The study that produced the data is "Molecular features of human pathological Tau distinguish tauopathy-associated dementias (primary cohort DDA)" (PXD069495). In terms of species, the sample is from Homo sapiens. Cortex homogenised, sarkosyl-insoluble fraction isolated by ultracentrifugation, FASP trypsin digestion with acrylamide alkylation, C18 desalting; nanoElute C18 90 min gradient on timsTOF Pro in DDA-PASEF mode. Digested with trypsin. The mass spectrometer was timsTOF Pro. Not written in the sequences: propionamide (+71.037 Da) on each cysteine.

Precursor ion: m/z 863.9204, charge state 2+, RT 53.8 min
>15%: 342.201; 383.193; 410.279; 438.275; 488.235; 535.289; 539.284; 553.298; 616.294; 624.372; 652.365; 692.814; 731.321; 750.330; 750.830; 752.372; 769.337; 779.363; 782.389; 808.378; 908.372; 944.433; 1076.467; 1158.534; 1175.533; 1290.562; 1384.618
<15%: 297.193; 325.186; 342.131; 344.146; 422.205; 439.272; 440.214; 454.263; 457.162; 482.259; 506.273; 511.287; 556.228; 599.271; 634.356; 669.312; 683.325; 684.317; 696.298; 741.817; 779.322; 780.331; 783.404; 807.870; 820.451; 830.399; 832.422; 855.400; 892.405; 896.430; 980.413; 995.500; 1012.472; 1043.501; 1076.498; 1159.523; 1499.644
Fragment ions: internal DPE = 342.13; b3 = 342.20; internal EDV = 344.15; internal VDQP = 440.21; y4 = 488.24; y5-NH3 = 599.27; y5 = 616.29; b6 = 683.33; y12 2+ = 692.81; y6 = 731.32; y13-NH3 2+ = 741.82; y13 2+ = 750.33; y13 2+ isotope = 750.83; b7 = 782.39; y7 = 830.40; b8 = 896.43; y8 = 944.43; b9 = 995.50; y9 = 1043.50; y10 = 1158.53; y12 = 1384.62; y13 = 1499.64
Leading candidate: LLDPEDVNVDQPDEK as its M+1 isotope (90%)
Formula: C73H116N18O30 | Calculated mass: 1724.8105 Da | Observed mass: 1725.826 Da (M+1 peak) | Order not fixed by the main ion series: P4-E5, P12-K15